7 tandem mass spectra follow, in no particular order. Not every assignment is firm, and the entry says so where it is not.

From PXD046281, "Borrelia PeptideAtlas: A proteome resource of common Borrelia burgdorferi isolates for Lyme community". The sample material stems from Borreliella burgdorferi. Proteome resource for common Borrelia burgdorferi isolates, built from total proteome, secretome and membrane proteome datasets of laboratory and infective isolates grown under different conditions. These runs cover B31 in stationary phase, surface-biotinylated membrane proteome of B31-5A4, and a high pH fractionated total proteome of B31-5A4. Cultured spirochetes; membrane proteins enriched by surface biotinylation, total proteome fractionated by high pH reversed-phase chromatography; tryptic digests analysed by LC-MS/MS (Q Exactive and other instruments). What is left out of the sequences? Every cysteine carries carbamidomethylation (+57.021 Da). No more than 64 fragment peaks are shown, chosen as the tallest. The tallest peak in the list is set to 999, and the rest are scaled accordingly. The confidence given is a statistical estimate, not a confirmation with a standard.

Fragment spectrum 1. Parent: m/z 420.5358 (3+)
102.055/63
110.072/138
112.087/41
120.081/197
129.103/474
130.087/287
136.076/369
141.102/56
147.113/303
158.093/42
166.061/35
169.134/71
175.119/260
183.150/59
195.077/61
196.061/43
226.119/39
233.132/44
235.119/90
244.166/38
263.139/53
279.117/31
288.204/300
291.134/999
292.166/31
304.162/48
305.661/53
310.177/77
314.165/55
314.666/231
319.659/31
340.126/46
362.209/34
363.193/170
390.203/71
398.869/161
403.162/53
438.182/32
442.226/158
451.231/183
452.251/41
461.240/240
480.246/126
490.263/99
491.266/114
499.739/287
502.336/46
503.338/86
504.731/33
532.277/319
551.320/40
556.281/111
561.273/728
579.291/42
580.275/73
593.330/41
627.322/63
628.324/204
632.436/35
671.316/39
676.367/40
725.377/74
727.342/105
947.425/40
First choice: M[+15.9949]IDRFEFER as its M+1 isotope [firm]
PTMs: oxidation on M1 | Backbone bonds with an ion: 8 of 8
Assignments:
102.055/63 immonium E
110.072/138 unknown
112.087/41 immonium R-NH3
120.081/197 immonium F
129.103/474 unknown
130.087/287 unknown
136.076/369 unknown
141.102/56 unknown
147.113/303 unknown
158.093/42 y1-NH3
166.061/35 unknown
169.134/71 unknown
175.119/260 y1
183.150/59 unknown
195.077/61 unknown
196.061/43 unknown
226.119/39 y3^2+
233.132/44 a2
235.119/90 unknown
244.166/38 unknown
263.139/53 unknown
279.117/31 unknown
288.204/300 unknown
291.134/999 unknown
292.166/31 unknown
304.162/48 y2
305.661/53 unknown
310.177/77 unknown
314.165/55 unknown
314.666/231 unknown
319.659/31 unknown
340.126/46 unknown
362.209/34 unknown
363.193/170 unknown
390.203/71 unknown
398.869/161 precursor-CH4SO^3+
403.162/53 unknown
438.182/32 unknown
442.226/158 y6^2+
451.231/183 y3
452.251/41 unknown
461.240/240 unknown
480.246/126 unknown
490.263/99 unknown
491.266/114 unknown
499.739/287 y7^2+
502.336/46 unknown
503.338/86 unknown
504.731/33 unknown
532.277/319 unknown
551.320/40 unknown
556.281/111 y8^2+
561.273/728 unknown
579.291/42 unknown
580.275/73 y4
593.330/41 unknown
627.322/63 unknown
628.324/204 unknown
632.436/35 unknown
671.316/39 unknown
676.367/40 unknown
725.377/74 unknown
727.342/105 y5
947.425/40 unknown

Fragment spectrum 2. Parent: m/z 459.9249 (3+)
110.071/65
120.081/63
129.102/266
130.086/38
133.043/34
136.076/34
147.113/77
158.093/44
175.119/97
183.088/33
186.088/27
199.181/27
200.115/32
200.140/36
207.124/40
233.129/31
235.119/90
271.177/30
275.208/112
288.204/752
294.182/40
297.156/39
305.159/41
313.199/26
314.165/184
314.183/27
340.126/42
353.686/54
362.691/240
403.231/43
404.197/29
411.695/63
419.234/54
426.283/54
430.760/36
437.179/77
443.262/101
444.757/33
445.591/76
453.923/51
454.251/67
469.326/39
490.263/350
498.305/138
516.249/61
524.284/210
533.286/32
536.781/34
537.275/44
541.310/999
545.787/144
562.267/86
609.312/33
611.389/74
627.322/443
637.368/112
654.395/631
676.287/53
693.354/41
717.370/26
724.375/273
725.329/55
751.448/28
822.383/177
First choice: [+42.0106]-RILDLPHSDLR as its M+1 isotope [good]
PTMs: acetylation on the N-terminus | Backbone bonds with an ion: 8 of 10
Assignments:
110.071/65 immonium H
120.081/63 unknown
129.102/266 unknown
130.086/38 unknown
133.043/34 unknown
136.076/34 unknown
147.113/77 unknown
158.093/44 y1-NH3
175.119/97 y1
183.088/33 unknown
186.088/27 unknown
199.181/27 unknown
200.115/32 unknown
200.140/36 unknown
207.124/40 int. PH-CO
233.129/31 unknown
235.119/90 int. PH
271.177/30 y2-NH3
275.208/112 unknown
288.204/752 y2
294.182/40 unknown
297.156/39 unknown
305.159/41 y5-H2O^2+
313.199/26 unknown
314.165/184 y5^2+
314.183/27 unknown
340.126/42 int. HSD
353.686/54 y6-H2O^2+
362.691/240 y6^2+
403.231/43 y3
404.197/29 unknown
411.695/63 unknown
419.234/54 y7^2+
426.283/54 unknown
430.760/36 unknown
437.179/77 int. PHSD
443.262/101 unknown
444.757/33 unknown
445.591/76 unknown
453.923/51 precursor-NH3^3+
454.251/67 precursor-NH3^3+ M+1
469.326/39 unknown
490.263/350 y4
498.305/138 unknown
516.249/61 unknown
524.284/210 y9-H2O^2+
533.286/32 y9^2+
536.781/34 b9-NH3^2+
537.275/44 b9-NH3^2+ M+1
541.310/999 unknown
545.787/144 unknown
562.267/86 unknown
609.312/33 y5-H2O
611.389/74 unknown
627.322/443 y5
637.368/112 unknown
654.395/631 unknown
676.287/53 unknown
693.354/41 unknown
717.370/26 unknown
724.375/273 y6
725.329/55 unknown
751.448/28 unknown
822.383/177 unknown

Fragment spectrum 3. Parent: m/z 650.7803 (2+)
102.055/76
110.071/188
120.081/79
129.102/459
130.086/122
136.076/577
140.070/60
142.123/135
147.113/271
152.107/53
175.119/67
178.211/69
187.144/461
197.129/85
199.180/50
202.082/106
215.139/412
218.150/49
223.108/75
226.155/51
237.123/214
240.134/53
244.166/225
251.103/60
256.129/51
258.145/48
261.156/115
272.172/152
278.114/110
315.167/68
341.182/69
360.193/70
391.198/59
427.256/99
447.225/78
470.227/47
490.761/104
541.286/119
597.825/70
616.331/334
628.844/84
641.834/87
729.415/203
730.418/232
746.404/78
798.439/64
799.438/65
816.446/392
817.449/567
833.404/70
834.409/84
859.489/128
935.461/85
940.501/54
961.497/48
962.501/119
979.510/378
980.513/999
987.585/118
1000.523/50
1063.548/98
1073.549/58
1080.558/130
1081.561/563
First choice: unassigned

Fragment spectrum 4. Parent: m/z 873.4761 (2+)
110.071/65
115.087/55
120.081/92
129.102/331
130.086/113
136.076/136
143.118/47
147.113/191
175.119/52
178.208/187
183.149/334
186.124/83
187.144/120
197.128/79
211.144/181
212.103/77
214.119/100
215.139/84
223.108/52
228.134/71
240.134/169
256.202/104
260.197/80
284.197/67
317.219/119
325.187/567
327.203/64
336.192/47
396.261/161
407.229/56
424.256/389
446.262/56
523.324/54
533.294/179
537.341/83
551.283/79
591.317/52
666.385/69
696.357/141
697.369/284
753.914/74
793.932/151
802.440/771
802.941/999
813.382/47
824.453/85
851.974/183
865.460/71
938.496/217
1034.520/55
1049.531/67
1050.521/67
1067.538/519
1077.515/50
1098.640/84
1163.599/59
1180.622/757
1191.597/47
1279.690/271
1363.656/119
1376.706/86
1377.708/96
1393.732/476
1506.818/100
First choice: [+42.0106]-VPINVIENKYSEGLK as its M+1 isotope [firm]
PTMs: acetylation on the N-terminus | Backbone bonds with an ion: 14 of 14
Assignments:
110.071/65 unknown
115.087/55 unknown
120.081/92 unknown
129.102/331 y1-H2O
130.086/113 y1-NH3
136.076/136 immonium Y
143.118/47 unknown
147.113/191 y1
175.119/52 unknown
178.208/187 unknown
183.149/334 unknown
186.124/83 int. NV-CO
187.144/120 unknown
197.128/79 unknown
211.144/181 a2
212.103/77 unknown
214.119/100 int. NV
215.139/84 unknown
223.108/52 unknown
228.134/71 int. IN
240.134/169 unknown
256.202/104 unknown
260.197/80 y2
284.197/67 unknown
317.219/119 y3
325.187/567 int. PIN
327.203/64 int. INV
336.192/47 unknown
396.261/161 unknown
407.229/56 unknown
424.256/389 int. PINV
446.262/56 y4
523.324/54 unknown
533.294/179 y5
537.341/83 int. PINVI
551.283/79 unknown
591.317/52 unknown
666.385/69 int. PINVIE
696.357/141 y6
697.369/284 y12^2+
753.914/74 y13^2+
793.932/151 y14-NH3^2+
802.440/771 y14^2+
802.941/999 y14^2+ M+1
813.382/47 unknown
824.453/85 y7
851.974/183 unknown
865.460/71 unknown
938.496/217 y8
1034.520/55 unknown
1049.531/67 y9-H2O
1050.521/67 y9-NH3
1067.538/519 y9
1077.515/50 unknown
1098.640/84 unknown
1163.599/59 y10-NH3
1180.622/757 y10
1191.597/47 unknown
1279.690/271 y11
1363.656/119 unknown
1376.706/86 y12-NH3
1377.708/96 y12-NH3 M+1
1393.732/476 y12
1506.818/100 y13

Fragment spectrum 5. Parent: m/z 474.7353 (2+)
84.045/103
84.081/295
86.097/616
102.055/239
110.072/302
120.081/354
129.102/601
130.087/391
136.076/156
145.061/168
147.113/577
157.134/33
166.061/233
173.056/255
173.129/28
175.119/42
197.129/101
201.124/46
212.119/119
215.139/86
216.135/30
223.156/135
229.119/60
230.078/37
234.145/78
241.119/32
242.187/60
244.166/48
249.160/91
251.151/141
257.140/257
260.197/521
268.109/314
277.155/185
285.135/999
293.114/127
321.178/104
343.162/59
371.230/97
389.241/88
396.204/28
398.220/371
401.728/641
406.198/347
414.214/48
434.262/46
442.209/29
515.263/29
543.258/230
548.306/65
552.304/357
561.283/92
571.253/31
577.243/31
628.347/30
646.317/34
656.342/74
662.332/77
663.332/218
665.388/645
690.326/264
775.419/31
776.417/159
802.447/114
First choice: [+42.0106]-EIDNLSSK as its M+1 isotope [good]
PTMs: acetylation on the N-terminus | Backbone bonds with an ion: 7 of 7
Assignments:
84.045/103 immonium E-H2O
84.081/295 immonium K-NH3
86.097/616 immonium L/I
102.055/239 immonium E
110.072/302 unknown
120.081/354 unknown
129.102/601 y1-H2O
130.087/391 y1-NH3
136.076/156 unknown
145.061/168 unknown
147.113/577 y1
157.134/33 unknown
166.061/233 unknown
173.056/255 unknown
173.129/28 unknown
175.119/42 unknown
197.129/101 unknown
201.124/46 unknown
212.119/119 unknown
215.139/86 unknown
216.135/30 y2-H2O
223.156/135 unknown
229.119/60 unknown
230.078/37 unknown
234.145/78 y2
241.119/32 unknown
242.187/60 unknown
244.166/48 unknown
249.160/91 unknown
251.151/141 unknown
257.140/257 unknown
260.197/521 unknown
268.109/314 unknown
277.155/185 unknown
285.135/999 unknown
293.114/127 unknown
321.178/104 y3
343.162/59 int. IDN
371.230/97 unknown
389.241/88 unknown
396.204/28 unknown
398.220/371 unknown
401.728/641 unknown
406.198/347 unknown
414.214/48 unknown
434.262/46 y4
442.209/29 unknown
515.263/29 unknown
543.258/230 unknown
548.306/65 y5
552.304/357 unknown
561.283/92 unknown
571.253/31 unknown
577.243/31 unknown
628.347/30 unknown
646.317/34 unknown
656.342/74 unknown
662.332/77 unknown
663.332/218 y6
665.388/645 unknown
690.326/264 unknown
775.419/31 unknown
776.417/159 y7
802.447/114 unknown

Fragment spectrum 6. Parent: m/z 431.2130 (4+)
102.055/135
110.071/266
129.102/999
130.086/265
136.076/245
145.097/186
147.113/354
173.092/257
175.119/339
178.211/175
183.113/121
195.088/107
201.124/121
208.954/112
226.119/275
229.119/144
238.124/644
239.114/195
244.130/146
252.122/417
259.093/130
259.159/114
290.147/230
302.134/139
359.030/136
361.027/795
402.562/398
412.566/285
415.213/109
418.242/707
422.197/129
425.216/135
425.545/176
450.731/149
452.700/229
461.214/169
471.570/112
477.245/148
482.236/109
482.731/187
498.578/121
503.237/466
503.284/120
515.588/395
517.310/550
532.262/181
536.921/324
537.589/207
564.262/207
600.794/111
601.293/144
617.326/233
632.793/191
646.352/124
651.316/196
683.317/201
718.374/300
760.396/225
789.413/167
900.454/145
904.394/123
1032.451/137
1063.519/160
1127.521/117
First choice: LDKTHYGM[+15.9949]NEVKDR [firm]
PTMs: oxidation on M8 | Backbone bonds with an ion: 12 of 13
Assignments:
102.055/135 immonium E
110.071/266 immonium H
129.102/999 unknown
130.086/265 unknown
136.076/245 immonium Y
145.097/186 unknown
147.113/354 unknown
173.092/257 unknown
175.119/339 y1
178.211/175 unknown
183.113/121 unknown
195.088/107 unknown
201.124/121 a2
208.954/112 unknown
226.119/275 unknown
229.119/144 b2
238.124/644 unknown
239.114/195 unknown
244.130/146 unknown
252.122/417 unknown
259.093/130 unknown
259.159/114 y4^2+
290.147/230 y2
302.134/139 unknown
359.030/136 unknown
361.027/795 unknown
402.562/398 unknown
412.566/285 unknown
415.213/109 precursor-CH4SO^4+
418.242/707 y3
422.197/129 y10^3+
425.216/135 unknown
425.545/176 unknown
450.731/149 y8-CH4SO^2+
452.700/229 unknown
461.214/169 unknown
471.570/112 unknown
477.245/148 unknown
482.236/109 int. DKTH
482.731/187 y8^2+
498.578/121 y12^3+
503.237/466 unknown
503.284/120 unknown
515.588/395 unknown
517.310/550 y4
532.262/181 y9-CH4SO^2+
536.921/324 y13^3+
537.589/207 unknown
564.262/207 y9^2+
600.794/111 y10-CH4SO^2+
601.293/144 y10-CH4SO^2+ M+1
617.326/233 unknown
632.793/191 y10^2+
646.352/124 y5
651.316/196 y11-CH4SO^2+
683.317/201 y11^2+
718.374/300 unknown
760.396/225 y6
789.413/167 unknown
900.454/145 y8-CH4SO
904.394/123 unknown
1032.451/137 unknown
1063.519/160 y9-CH4SO
1127.521/117 y9

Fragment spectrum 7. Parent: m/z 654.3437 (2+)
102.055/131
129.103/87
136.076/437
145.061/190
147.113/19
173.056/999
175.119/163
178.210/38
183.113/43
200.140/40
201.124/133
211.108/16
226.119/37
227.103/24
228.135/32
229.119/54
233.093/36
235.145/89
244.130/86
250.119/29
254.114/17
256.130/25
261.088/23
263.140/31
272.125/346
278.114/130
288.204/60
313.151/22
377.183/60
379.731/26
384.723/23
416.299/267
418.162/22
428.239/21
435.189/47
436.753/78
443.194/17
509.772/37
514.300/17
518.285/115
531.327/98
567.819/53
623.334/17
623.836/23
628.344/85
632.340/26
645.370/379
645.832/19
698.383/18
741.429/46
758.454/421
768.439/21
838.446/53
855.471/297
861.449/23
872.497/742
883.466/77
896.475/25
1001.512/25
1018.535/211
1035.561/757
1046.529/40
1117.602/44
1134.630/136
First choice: [+42.0106]-EVYNLNDKIR as its M+2 isotope [good]
PTMs: acetylation on the N-terminus | Backbone bonds with an ion: 9 of 9
Assignments:
102.055/131 immonium E
129.103/87 unknown
136.076/437 immonium Y
145.061/190 unknown
147.113/19 unknown
173.056/999 unknown
175.119/163 y1
178.210/38 unknown
183.113/43 unknown
200.140/40 int. NL-CO
201.124/133 unknown
211.108/16 unknown
226.119/37 unknown
227.103/24 unknown
228.135/32 int. NL
229.119/54 unknown
233.093/36 unknown
235.145/89 int. VY-CO
244.130/86 int. DK
250.119/29 int. YN-CO
254.114/17 unknown
256.130/25 unknown
261.088/23 unknown
263.140/31 int. VY
272.125/346 unknown
278.114/130 int. YN
288.204/60 y2
313.151/22 unknown
377.183/60 int. VYN
379.731/26 y6^2+
384.723/23 unknown
416.299/267 y3
418.162/22 unknown
428.239/21 y7-NH3^2+
435.189/47 unknown
436.753/78 y7^2+
443.194/17 unknown
509.772/37 y8-NH3^2+
514.300/17 y4-NH3
518.285/115 y8^2+
531.327/98 y4
567.819/53 y9^2+
623.334/17 unknown
623.836/23 unknown
628.344/85 y5-NH3
632.340/26 unknown
645.370/379 y5
645.832/19 unknown
698.383/18 unknown
741.429/46 y6-NH3
758.454/421 y6
768.439/21 unknown
838.446/53 unknown
855.471/297 y7-NH3
861.449/23 unknown
872.497/742 y7
883.466/77 unknown
896.475/25 unknown
1001.512/25 unknown
1018.535/211 y8-NH3
1035.561/757 y8
1046.529/40 unknown
1117.602/44 y9-NH3
1134.630/136 y9